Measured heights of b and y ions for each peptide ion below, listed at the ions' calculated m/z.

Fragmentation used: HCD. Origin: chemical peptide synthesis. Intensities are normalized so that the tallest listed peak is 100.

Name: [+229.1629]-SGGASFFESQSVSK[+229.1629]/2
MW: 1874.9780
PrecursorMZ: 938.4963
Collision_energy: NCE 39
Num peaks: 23
317.202 36 b1
374.224 17 b2
376.276 79 y1
431.245 34 b3
463.308 100 y2
502.282 53 b4
562.376 25 y3
589.314 60 b5
649.408 45 y4
736.383 56 b6
777.467 14 y5
864.499 53 y6
883.451 36 b7
993.541 20 y7
1012.494 48 b8
1099.526 22 b9
1140.610 26 y8
1227.584 22 b10
1287.678 16 y9
1314.616 26 b11
1374.710 12 y10
1413.685 15 b12
1500.717 7 b13

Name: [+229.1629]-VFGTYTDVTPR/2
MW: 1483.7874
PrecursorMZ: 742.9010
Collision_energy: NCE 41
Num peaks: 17
175.119 79 y1
272.172 57 y2
329.239 83 b1
373.219 11 y3
472.288 100 y4
476.307 29 b2
533.328 23 b3
587.315 6 y5
634.376 53 b4
688.362 7 y6
797.440 23 b5
851.426 6 y7
898.487 7 b6
952.473 6 y8
1009.495 10 y9
1013.514 65 b7
1156.563 20 y10

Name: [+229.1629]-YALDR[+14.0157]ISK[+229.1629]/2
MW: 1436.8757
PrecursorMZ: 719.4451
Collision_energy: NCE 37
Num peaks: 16
373.758 100 y4++
376.276 18 y1
393.234 34 b1
431.271 8 y5++
431.753 7 b5++
463.308 28 y2
464.271 28 b2
523.332 6 y7++
531.811 5 b7++
576.392 22 y3
577.355 14 b3
692.382 65 b4
746.509 29 y4
862.498 4 b5
1045.657 11 y7
1062.615 4 b7

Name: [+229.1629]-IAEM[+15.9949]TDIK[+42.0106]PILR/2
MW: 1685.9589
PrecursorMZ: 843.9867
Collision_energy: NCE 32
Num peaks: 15
175.119 58 y1
288.203 8 y2
343.254 100 b1
414.291 46 b2
498.340 32 y4
543.334 50 b3
668.445 14 y5
690.369 5 b4
781.529 82 y6
896.556 27 y7
906.444 16 b6
997.604 12 y8
1019.528 7 b7
1189.634 7 b8
1344.719 3 y11

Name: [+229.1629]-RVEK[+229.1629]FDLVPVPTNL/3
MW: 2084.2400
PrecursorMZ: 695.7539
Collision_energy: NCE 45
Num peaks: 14
132.102 2 y1
246.145 5 y2
347.193 2 y3
386.271 3 b1
444.245 3 y4
486.324 2 b4++
559.858 2 b5++
614.382 3 b3
617.371 100 b6++
673.913 21 b7++
723.448 9 b8++
771.974 3 b9++
1233.736 4 b6
1346.820 1 b7